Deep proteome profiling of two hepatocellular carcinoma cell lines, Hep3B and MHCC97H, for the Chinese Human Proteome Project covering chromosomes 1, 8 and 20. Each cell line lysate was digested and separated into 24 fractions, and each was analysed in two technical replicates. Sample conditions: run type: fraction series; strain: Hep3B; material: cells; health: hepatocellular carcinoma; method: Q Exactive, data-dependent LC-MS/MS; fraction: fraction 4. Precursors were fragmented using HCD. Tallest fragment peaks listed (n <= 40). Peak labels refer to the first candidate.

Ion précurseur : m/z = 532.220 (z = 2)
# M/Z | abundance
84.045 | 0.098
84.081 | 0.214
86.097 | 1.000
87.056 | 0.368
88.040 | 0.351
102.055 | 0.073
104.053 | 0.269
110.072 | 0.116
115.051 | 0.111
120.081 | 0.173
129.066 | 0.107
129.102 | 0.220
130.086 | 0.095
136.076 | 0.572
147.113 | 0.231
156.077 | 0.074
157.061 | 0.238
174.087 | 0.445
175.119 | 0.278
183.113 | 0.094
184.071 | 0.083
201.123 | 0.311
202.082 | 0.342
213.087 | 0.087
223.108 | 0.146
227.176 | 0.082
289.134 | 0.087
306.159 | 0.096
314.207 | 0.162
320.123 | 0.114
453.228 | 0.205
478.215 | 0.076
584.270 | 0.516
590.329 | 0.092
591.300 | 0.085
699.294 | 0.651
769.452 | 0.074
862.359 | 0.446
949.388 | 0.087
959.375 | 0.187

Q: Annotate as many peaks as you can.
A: a1 87.06; imm. D 88.04; imm. M 104.05; imm. F 120.08; imm. Y 136.08; a2 174.09; y1 175.12; b2-H2O 184.07; b2 202.08; y2-NH3 289.13; y2 306.16; y3 453.23; y4 584.27; y5 699.29; y6 862.36; y7 949.39

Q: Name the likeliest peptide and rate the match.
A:
  NSYDMFMR (confidence 0.99)

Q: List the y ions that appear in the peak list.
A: y1, y2, y3, y4, y5, y6 and y7.

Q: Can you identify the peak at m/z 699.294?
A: The annotation at m/z 699.294 is y5, which stands for the last 5 residues (DMFMR), charge 1+.

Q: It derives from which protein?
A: Aspartate--tRNA ligase, cytoplasmic (DARS1, P14868), residues 414 to 421.